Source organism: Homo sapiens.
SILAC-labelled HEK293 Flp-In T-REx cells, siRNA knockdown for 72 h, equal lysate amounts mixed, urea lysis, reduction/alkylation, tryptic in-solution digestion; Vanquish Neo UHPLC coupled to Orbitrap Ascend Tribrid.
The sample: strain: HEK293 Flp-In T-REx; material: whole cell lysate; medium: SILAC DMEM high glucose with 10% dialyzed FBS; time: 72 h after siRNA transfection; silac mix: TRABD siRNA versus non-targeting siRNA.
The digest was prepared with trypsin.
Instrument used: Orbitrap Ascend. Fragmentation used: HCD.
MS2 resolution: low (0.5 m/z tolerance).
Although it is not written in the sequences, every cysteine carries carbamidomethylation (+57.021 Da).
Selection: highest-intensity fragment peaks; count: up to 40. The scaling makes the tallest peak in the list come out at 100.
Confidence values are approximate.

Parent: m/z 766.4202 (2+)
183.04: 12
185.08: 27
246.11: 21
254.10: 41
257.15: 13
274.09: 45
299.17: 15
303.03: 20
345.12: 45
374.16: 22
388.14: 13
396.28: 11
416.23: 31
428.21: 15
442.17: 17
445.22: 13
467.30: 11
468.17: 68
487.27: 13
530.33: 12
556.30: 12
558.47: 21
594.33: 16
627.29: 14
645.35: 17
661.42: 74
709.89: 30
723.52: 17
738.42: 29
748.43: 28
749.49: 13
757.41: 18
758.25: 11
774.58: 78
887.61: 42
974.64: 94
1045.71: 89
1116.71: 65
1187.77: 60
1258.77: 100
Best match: LCAAAASILGK[Label:13C(6)15N(2)]PADR[Label:13C(6)15N(4)]
Match confidence: 0.99
Modified residues: a heavy SILAC label on K11 and a heavy SILAC label on R15 | Elemental formula: C52[13C]12H112N14[15N]6O20S | Mass error: -3.2 ppm | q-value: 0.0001 | Precursor neutral mass: 1530.826 Da | Order taken from the database: G10-K11, P12-D14
Peak annotations: y1 (185.08), y4 (468.17), y6 (661.42), y7 (774.58), y8 (887.61), y9 (974.64), y10 (1045.71), y11 (1116.71), y12 (1187.77), y12^2 (594.33), y13 (1258.77), y14^2 (709.89), b2 (274.09), b3 (345.12), b4 (416.23), b5 (487.27), b7 (645.35), b2-17 (257.15), b7-18 (627.29), a2 (246.11), a6 (530.33), y7^2 or a4 (388.14)